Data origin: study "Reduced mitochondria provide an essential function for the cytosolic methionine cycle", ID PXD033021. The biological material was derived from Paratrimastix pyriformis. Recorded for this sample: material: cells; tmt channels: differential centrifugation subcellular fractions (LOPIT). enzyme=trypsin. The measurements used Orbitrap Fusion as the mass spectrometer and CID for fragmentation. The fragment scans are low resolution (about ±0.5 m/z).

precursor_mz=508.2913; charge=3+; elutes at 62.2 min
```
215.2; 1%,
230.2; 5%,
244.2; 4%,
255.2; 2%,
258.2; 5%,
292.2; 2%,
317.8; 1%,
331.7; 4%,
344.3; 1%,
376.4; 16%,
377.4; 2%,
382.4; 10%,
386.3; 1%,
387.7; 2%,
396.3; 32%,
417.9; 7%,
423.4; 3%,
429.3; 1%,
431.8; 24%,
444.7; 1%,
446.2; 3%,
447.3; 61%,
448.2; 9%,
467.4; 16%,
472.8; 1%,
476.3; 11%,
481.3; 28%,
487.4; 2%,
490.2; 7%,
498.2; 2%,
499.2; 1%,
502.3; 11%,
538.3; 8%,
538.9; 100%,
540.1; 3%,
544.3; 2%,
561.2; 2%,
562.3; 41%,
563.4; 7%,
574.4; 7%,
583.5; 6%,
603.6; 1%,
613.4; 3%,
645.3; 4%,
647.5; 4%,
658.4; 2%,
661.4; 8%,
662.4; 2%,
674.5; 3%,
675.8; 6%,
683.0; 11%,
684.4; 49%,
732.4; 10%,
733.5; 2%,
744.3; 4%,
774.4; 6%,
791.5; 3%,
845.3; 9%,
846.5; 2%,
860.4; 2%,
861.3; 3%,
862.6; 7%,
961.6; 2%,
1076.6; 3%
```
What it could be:
1. [+229.1629]-REFEAVDAK[+229.1629], 0.99
Theoretical neutral mass: 1521.8557 Da
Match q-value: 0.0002
Source protein: Formimidoyltransferase-cyclodeaminase (PAPYR_10839, A0ABQ8U6W1)
Residues: 379-387
Neutral mass: 1521.852 Da
Stretches of unproven order: R1-E2
Ions assigned: 258.2 b(2)++; 376.4 y(1)+; 377.4 y(1)+ 13C; 396.3 b(4)++; 447.3 y(2)+; 448.2 y(2)+ 13C; 481.3 b(6)++; 498.2 b(2)-NH3+; 502.3 precursor-H2O+++; 538.9 b(7)++; 544.3 y(3)-H2O+; 562.3 y(3)+; 563.4 y(3)+ 13C; 574.4 b(8)++; 645.3 b(3)-NH3+; 661.4 y(4)+; 732.4 y(5)+; 733.5 y(5)+ 13C; 774.4 b(4)-NH3+; 791.5 b(4)+; 861.3 y(6)+; 862.6 b(5)+; 961.6 b(6)+; 1076.6 b(7)+